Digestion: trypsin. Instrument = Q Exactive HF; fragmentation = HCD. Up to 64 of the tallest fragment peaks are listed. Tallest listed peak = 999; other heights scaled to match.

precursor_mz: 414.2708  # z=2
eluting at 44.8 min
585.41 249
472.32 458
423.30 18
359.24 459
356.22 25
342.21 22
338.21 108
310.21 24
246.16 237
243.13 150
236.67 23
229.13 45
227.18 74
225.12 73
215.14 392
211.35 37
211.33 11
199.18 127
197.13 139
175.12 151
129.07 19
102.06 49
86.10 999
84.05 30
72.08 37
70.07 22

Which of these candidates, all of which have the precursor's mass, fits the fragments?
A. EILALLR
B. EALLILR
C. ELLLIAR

C fits best.

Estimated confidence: 0.99
Fragment ions: immonium L/I 86.10, y3 359.24, y4 472.32, a2 215.14, y5 585.41, y2 246.16, y1 175.12, b2 243.13, int LL-CO 199.18, b3-H2O 338.21, int LL 227.18, b2-H2O 225.12, a1 102.06, y2-NH3 229.13, immonium E-H2O 84.05, b3 356.22, y4²⁺ 236.67, y3-NH3 342.21